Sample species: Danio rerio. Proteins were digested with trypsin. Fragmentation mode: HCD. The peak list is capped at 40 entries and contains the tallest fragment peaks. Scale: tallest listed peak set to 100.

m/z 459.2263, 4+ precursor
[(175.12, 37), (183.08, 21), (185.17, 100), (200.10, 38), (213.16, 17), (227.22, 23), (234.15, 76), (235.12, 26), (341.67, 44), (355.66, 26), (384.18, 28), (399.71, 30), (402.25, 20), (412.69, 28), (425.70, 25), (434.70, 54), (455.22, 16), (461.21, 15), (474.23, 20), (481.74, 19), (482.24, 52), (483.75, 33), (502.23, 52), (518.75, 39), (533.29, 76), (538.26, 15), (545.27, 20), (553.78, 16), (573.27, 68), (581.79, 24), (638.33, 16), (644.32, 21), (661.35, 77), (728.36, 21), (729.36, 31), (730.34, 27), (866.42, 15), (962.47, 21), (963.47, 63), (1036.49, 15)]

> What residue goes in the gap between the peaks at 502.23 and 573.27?
The separation is 71.04, consistent with alanine (A) at residue mass 71.04.

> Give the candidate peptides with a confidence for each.
SREEAHGTPAHQMNLR - 99%

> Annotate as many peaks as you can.
y1	175.12
b6²⁺	355.66
b7²⁺	384.18
y6²⁺	399.71
y3	402.25
b8-H2O²⁺	425.70
b8²⁺	434.70
a4	474.23
y8²⁺	483.75
b4	502.23
b10²⁺	518.75
y4	533.29
a5	545.27
y10-H2O²⁺	553.78
b5	573.27
y5-NH3	644.32
y5	661.35
b10	1036.49